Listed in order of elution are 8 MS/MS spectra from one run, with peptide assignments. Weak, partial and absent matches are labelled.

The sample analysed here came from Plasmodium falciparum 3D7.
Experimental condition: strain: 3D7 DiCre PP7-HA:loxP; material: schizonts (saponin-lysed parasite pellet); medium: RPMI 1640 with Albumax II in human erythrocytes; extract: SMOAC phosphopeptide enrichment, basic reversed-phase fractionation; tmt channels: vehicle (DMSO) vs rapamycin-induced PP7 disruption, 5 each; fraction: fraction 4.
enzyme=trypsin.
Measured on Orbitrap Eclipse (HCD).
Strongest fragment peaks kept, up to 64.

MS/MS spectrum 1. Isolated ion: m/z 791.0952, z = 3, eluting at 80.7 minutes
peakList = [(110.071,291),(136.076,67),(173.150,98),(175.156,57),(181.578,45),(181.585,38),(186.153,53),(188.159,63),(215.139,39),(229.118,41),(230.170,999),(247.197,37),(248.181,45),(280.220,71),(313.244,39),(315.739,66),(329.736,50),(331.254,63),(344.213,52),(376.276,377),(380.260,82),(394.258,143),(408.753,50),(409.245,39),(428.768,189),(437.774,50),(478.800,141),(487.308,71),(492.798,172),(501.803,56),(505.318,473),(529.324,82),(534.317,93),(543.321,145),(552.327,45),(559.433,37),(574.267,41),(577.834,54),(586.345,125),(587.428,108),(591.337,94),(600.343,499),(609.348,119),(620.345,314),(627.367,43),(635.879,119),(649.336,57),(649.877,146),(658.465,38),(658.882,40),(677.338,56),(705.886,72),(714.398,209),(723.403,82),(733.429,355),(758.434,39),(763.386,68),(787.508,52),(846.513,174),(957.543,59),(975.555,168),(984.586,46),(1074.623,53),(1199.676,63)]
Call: (tmt)-K(tmt)AES(ph)QTNVEILDEK(tmt) (moderate, 80%) / (tmt)-K(tmt)AESQT(ph)NVEILDEK(tmt) (very low, 15%)
Species: Plasmodium falciparum
Assignments for the leading candidate: [(230.170, "tag ion"), (600.343, "b7-H3PO4 2+"), (505.318, "y2"), (376.276, "y1"), (733.429, "y4"), (620.345, "y3"), (714.398, "b9-H3PO4 2+"), (428.768, "b4-H3PO4 2+"), (846.513, "y5"), (492.798, "b5-H3PO4 2+"), (975.555, "y6"), (649.877, "b8-H3PO4 2+"), (543.321, "b6-H3PO4 2+"), (394.258, "b3 2+"), (587.428, "b1"), (487.308, "y2-H2O"), (763.386, "b9 2+"), (1199.676, "b7-H3PO4"), (957.543, "y6-H2O"), (649.336, "b7 2+"), (1074.623, "y7"), (787.508, "b3"), (329.736, "b2 2+"), (984.586, "b5-H3PO4"), (229.118, "internal-VE"), (758.434, "p-H3PO4 3+"), (658.465, "b2"), (559.433, "a1")]

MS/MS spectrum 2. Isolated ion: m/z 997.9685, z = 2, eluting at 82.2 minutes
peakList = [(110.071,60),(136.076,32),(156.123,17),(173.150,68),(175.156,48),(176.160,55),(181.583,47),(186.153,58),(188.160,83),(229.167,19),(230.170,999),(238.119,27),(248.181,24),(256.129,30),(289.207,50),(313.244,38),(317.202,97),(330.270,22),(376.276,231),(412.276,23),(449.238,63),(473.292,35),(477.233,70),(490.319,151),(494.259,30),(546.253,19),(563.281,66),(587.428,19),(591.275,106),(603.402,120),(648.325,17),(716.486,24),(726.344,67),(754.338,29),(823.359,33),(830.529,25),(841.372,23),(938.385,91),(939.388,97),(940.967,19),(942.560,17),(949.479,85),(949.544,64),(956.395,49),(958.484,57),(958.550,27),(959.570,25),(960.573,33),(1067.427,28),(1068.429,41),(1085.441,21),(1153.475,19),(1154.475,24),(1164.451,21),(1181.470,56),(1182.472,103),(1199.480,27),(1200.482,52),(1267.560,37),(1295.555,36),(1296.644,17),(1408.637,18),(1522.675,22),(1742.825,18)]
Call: (tmt)-SC(cam)NYS(ph)DENILNK(tmt) (very high, 99%)
Molecular formula: C75[13C]8H134N19[15N]2O31PS | Species: Plasmodium falciparum
Assignments: [(230.170, "tag ion"), (376.276, "y1"), (490.319, "y2"), (603.402, "y3"), (591.275, "b3"), (317.202, "b1"), (939.388, "b6-H3PO4 isotope"), (938.385, "b6-H3PO4"), (477.233, "b2"), (726.344, "a4"), (563.281, "a3"), (449.238, "a2"), (1181.470, "b8-H3PO4"), (289.207, "a1"), (473.292, "y2-NH3"), (823.359, "b5-H3PO4"), (136.076, "Y immonium"), (754.338, "b4"), (1067.427, "b7-H3PO4"), (830.529, "y5"), (959.570, "y6"), (716.486, "y4")]

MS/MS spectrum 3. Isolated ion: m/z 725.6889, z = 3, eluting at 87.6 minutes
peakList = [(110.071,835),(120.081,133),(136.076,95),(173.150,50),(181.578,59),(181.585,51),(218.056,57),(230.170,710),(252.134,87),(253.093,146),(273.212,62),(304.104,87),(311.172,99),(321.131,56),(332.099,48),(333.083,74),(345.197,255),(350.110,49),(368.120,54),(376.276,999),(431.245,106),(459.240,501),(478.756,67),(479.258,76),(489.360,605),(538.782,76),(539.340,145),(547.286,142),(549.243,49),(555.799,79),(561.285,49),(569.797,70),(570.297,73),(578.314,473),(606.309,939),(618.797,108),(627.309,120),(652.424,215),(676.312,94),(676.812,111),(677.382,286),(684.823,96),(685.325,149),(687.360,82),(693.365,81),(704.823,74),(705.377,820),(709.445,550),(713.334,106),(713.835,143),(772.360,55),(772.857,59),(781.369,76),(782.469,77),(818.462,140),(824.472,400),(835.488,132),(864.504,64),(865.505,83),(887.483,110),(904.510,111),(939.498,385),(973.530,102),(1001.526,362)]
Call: (tmt)-DNFVLS(ph)NHDDGYIK(tmt) (very high, 99%)
Molecular formula: C88[13C]8H146N21[15N]2O32P | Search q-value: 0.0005 | Species: Plasmodium falciparum
Assignments: [(376.276, "y1"), (606.309, "b3"), (110.071, "H immonium"), (705.377, "b4"), (230.170, "tag ion"), (489.360, "y2"), (709.445, "y4"), (459.240, "b2"), (578.314, "a3"), (824.472, "y5"), (939.498, "y6"), (1001.526, "b7-H3PO4"), (677.382, "a4"), (345.197, "b1"), (652.424, "y3"), (685.325, "b10-H3PO4 2+ isotope"), (253.093, "internal-HD"), (713.835, "b11-H3PO4 2+ isotope"), (818.462, "b5"), (120.081, "F immonium"), (627.309, "b9-H3PO4 2+"), (887.483, "b6-H3PO4"), (431.245, "a2"), (713.334, "b11-H3PO4 2+"), (684.823, "b10-H3PO4 2+"), (136.076, "Y immonium"), (538.782, "y7 2+"), (570.297, "b8-H3PO4 2+ isotope"), (569.797, "b8-H3PO4 2+"), (368.120, "internal-HDD")]

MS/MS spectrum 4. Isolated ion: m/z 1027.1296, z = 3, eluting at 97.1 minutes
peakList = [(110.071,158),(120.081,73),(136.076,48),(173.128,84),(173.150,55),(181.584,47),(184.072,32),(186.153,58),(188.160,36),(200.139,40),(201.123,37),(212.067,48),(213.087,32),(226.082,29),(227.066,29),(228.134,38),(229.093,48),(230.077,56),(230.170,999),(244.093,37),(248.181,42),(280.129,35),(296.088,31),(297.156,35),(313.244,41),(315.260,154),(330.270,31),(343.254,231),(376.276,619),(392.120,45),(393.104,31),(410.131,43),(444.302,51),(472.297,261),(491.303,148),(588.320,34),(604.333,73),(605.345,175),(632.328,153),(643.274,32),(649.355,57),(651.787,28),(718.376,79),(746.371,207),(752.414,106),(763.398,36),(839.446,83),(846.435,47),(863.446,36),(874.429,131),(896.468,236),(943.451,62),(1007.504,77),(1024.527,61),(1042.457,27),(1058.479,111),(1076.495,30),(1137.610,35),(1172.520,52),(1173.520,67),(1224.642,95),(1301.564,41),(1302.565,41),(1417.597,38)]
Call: (tmt)-IEC(cam)NQS(ph)DNEDNNISLQGSFNDK(tmt) (very high, 99%)
Molecular formula: C117[13C]8H198N33[15N]2O51PS | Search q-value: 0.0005 | Species: Plasmodium falciparum
Assignments: [(230.170, "tag ion"), (376.276, "y1"), (472.297, "b2"), (896.468, "y6"), (343.254, "b1"), (746.371, "b4"), (605.345, "y3"), (315.260, "a1"), (632.328, "b3"), (491.303, "y2"), (874.429, "b5"), (1058.479, "b7-H3PO4"), (752.414, "y4"), (1224.642, "y9"), (173.128, "internal-IS-CO"), (839.446, "y5"), (718.376, "a4"), (1007.504, "y7-NH3"), (120.081, "F immonium"), (604.333, "a3"), (1173.520, "b8-H3PO4 isotope"), (943.451, "b6-H3PO4"), (1024.527, "y7"), (230.077, "internal-DN"), (1172.520, "b8-H3PO4"), (444.302, "a2"), (229.093, "internal-NN"), (846.435, "a5"), (1302.565, "b9-H3PO4 isotope"), (1301.564, "b9-H3PO4"), (200.139, "internal-NI-CO"), (228.134, "internal-NI"), (244.093, "internal-NE"), (201.123, "internal-IS"), (1137.610, "y8"), (588.320, "y3-NH3"), (226.082, "internal-NE-H2O")]

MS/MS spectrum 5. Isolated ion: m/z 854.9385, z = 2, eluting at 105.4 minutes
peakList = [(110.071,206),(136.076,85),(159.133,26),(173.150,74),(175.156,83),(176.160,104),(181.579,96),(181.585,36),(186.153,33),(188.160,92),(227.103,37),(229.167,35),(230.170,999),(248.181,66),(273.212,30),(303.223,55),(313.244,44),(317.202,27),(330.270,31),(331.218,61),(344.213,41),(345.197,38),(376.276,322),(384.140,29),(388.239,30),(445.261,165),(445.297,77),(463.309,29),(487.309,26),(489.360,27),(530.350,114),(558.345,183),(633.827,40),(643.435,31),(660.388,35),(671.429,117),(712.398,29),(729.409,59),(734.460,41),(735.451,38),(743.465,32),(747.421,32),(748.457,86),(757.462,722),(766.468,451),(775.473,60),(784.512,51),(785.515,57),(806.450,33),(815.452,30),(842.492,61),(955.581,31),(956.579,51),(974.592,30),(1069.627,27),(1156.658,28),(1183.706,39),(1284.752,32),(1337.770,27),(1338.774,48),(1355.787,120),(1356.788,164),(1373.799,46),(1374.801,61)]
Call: (tmt)-TGGILLS(ph)T(ph)NSK(tmt) (moderate, 70%) / (tmt)-TGGILLS(ph)TNS(ph)K(tmt) (very low, 25%)
Species: Plasmodium falciparum
Assignments for the leading candidate: [(230.170, "tag ion"), (376.276, "y1"), (558.345, "b4"), (445.261, "b3"), (671.429, "b5"), (530.350, "a4"), (445.297, "y2-H2O"), (331.218, "b1"), (303.223, "a1"), (784.512, "b6"), (660.388, "y4-H3PO4"), (643.435, "a5"), (388.239, "b2"), (463.309, "y2")]

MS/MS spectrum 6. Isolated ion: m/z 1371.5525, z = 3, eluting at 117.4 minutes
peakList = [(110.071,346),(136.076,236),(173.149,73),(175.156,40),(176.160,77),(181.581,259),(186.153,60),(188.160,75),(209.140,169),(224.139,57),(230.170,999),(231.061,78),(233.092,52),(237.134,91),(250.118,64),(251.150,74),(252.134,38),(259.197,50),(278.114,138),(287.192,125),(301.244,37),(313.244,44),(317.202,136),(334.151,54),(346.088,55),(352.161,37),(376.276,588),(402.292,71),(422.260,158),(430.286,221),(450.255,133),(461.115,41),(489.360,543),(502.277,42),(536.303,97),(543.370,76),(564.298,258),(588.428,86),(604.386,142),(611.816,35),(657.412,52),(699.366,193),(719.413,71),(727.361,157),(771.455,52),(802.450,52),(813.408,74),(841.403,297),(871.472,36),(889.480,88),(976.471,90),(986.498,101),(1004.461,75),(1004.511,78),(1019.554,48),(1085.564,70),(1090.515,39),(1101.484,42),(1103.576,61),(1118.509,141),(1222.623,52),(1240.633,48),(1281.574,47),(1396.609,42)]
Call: (tmt)-GYNYNYNYNY(ph)DDDDDDSSIIHVDS(ph)M(ox)DDLK(tmt) (very low, 25%) / (tmt)-GYNYNYNYNYDDDDDDS(ph)SIIHVDS(ph)M(ox)DDLK(tmt) (very low, 20%) / (tmt)-GYNYNYNYNYDDDDDDSS(ph)IIHVDS(ph)M(ox)DDLK(tmt) (very low, 20%) / (tmt)-GYNYNYNYNYDDDDDDS(ph)S(ph)IIHVDSM(ox)DDLK(tmt) (very low, 10%)
Assignments for the leading candidate: [(230.170, "tag ion"), (376.276, "y1"), (489.360, "y2"), (110.071, "H immonium"), (841.403, "b5"), (564.298, "b3"), (136.076, "Y immonium"), (699.366, "a4"), (209.140, "internal-HV-CO"), (422.260, "a2"), (727.361, "b4"), (604.386, "y3"), (1118.509, "b7"), (278.114, "internal-YN"), (450.255, "b2"), (287.192, "b1"), (536.303, "a3"), (237.134, "internal-HV"), (976.471, "a6"), (231.061, "internal-DD"), (1004.461, "b6"), (251.150, "internal-IH"), (813.408, "a5"), (719.413, "y4"), (250.118, "internal-YN-CO"), (346.088, "internal-DDD"), (802.450, "y5-CH4SO"), (259.197, "a1"), (1281.574, "b8"), (1101.484, "b7-NH3"), (461.115, "internal-DDDD"), (1090.515, "a7"), (352.161, "internal-HVD")]

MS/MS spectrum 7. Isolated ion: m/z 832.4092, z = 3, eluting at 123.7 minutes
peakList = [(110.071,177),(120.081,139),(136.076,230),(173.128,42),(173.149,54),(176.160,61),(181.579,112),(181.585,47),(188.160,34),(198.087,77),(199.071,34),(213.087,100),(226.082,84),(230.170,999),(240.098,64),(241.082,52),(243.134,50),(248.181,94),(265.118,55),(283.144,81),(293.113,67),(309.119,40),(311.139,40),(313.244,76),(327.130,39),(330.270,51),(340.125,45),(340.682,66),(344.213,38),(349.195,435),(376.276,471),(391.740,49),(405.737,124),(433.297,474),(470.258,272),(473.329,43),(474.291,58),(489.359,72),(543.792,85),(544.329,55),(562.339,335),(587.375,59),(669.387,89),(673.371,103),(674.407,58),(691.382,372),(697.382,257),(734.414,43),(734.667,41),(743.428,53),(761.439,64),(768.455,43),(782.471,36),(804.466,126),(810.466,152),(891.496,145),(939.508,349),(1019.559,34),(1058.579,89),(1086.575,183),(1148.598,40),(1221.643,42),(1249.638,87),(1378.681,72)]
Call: (ac)-S(ph)NNK(tmt)IEFYEQSLEEGK(tmt) (very high, 99%)
Molecular formula: C101[13C]8H170N23[15N]2O39P | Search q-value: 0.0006 | Species: Plasmodium falciparum
Assignments: [(230.170, "tag ion"), (433.297, "y2"), (376.276, "y1"), (349.195, "b4-H3PO4 2+"), (691.382, "y4"), (939.508, "b6-H3PO4"), (562.339, "y3"), (470.258, "b6-H3PO4 2+"), (697.382, "b4-H3PO4"), (136.076, "Y immonium"), (1086.575, "y14 2+"), (810.466, "b5-H3PO4"), (891.496, "y6"), (120.081, "F immonium"), (804.466, "y5"), (405.737, "b5-H3PO4 2+"), (673.371, "y4-H2O"), (1249.638, "b8-H3PO4"), (543.792, "b7-H3PO4 2+"), (226.082, "b2-H3PO4"), (283.144, "internal-FY-CO"), (1378.681, "b9-H3PO4"), (293.113, "internal-YE"), (544.329, "y3-H2O"), (265.118, "internal-YE-CO"), (243.134, "internal-IE"), (340.125, "b3-H3PO4"), (1148.598, "y8"), (311.139, "internal-FY"), (1019.559, "y7")]

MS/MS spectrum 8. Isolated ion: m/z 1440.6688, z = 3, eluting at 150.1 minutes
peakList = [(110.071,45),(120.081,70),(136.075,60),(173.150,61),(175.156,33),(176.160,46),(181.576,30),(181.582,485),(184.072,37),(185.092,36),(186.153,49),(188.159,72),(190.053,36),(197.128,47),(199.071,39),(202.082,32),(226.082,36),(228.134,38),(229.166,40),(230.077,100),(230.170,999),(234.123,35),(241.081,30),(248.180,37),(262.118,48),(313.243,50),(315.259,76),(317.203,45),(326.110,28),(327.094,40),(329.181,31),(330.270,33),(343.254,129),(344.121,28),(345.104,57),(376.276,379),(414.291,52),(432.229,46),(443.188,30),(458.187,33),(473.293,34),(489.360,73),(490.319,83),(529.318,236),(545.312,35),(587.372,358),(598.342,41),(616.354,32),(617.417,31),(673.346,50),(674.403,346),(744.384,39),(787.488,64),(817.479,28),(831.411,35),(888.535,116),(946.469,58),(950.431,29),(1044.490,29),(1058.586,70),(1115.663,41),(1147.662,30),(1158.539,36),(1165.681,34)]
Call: (tmt)-IADSTNDNNS(ph)ELNSS(ph)IQINDNVNDDINITISPNK(tmt) (very low, 30%) / (tmt)-IADSTNDNNS(ph)ELNS(ph)SIQINDNVNDDINITISPNK(tmt) (very low, 30%) / (tmt)-IADSTNDNNSELNS(ph)S(ph)IQINDNVNDDINITISPNK(tmt) (very low, 25%)
Species: Plasmodium falciparum
Assignments for the leading candidate: [(230.170, "tag ion"), (376.276, "y1"), (587.372, "y3"), (674.403, "y4"), (529.318, "b3"), (343.254, "b1"), (888.535, "y6"), (490.319, "y2"), (315.259, "a1"), (787.488, "y5"), (946.469, "b7"), (345.104, "internal-NDD"), (414.291, "b2"), (1115.663, "y8"), (598.342, "b4-H2O"), (473.293, "y2-NH3"), (458.187, "internal-NDDI"), (616.354, "b4"), (329.181, "internal-NIT"), (443.188, "internal-NDNV"), (344.121, "internal-NDN")]